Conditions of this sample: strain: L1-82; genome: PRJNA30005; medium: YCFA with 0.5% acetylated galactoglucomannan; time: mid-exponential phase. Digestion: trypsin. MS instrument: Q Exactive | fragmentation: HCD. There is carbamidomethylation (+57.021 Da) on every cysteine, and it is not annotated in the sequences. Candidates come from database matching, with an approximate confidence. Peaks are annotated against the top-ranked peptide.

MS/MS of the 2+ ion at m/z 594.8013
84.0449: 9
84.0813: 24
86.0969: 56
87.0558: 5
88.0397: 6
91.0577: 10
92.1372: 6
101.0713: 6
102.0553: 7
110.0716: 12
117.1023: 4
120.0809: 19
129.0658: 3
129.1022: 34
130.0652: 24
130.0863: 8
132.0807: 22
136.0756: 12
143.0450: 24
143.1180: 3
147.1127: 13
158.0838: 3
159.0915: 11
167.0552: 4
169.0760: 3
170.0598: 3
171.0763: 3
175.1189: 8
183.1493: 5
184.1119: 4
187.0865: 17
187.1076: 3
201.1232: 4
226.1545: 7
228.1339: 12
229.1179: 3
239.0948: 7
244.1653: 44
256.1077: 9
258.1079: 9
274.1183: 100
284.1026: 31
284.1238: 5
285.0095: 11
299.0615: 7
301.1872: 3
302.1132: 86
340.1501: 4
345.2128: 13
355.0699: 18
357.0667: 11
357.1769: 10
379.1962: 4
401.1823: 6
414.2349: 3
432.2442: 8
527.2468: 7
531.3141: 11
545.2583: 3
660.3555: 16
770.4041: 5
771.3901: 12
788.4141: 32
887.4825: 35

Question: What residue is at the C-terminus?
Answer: K, lysine.

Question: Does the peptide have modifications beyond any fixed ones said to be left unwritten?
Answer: None.

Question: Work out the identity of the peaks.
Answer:
147.1127 → y1
244.1653 → y2
345.2128 → y3
432.2442 → y4
531.3141 → y5
660.3555 → y6
788.4141 → y7
887.4825 → y8
302.1132 → b2
401.1823 → b3
129.1022 → y1-18
130.0863 → y1-17
226.1545 → y2-18
414.2349 → y4-18
770.4041 → y7-18
771.3901 → y7-17
284.1026 → b2-18
88.0397 → a1
274.1183 → a2
187.1076 → int VS
201.1232 → int EV-28
228.1339 → int VQ
229.1179 → int EV
258.1079 → int QE
357.1769 → int VQE
84.0449 → imm(E-18)
84.0813 → imm(K-17)
101.0713 → imm(Q)
102.0553 → imm(E)
159.0915 → imm(W)

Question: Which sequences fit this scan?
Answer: DWVQEVSTPK - high, 99%